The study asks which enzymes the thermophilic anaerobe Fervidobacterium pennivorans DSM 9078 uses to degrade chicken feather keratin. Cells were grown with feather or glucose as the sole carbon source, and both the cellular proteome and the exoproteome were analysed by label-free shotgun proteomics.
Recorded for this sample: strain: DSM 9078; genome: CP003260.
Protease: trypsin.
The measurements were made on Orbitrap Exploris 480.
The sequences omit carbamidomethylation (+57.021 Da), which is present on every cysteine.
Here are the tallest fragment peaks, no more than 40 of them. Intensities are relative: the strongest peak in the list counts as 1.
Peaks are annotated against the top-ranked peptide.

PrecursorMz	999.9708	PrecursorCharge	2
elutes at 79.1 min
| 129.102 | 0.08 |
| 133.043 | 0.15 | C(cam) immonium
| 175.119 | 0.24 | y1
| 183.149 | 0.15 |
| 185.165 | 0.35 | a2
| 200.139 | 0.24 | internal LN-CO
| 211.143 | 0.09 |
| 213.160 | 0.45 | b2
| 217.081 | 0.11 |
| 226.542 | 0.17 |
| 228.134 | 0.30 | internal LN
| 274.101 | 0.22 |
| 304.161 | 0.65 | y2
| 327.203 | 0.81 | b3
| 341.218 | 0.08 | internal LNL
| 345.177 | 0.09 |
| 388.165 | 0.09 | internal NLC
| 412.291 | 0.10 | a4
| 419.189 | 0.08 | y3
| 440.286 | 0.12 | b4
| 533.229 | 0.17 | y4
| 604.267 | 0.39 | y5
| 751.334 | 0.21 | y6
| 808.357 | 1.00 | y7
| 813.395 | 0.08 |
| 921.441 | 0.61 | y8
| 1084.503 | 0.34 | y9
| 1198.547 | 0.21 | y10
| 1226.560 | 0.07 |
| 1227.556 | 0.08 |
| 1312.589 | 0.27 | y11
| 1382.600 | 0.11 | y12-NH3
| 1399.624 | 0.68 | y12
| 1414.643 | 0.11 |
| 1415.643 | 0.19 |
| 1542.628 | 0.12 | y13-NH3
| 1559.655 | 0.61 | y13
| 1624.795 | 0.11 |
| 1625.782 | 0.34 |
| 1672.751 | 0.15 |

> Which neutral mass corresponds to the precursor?
M = (m/z − 1.00728) × 2 = 1997.927 Da.

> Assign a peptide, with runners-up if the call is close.
VLNLCSNNYLGFANDER (99%)

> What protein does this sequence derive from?
8-amino-7-ketopelargonate synthase (Ferpe_1636, H9UDV1), residues 41 to 57.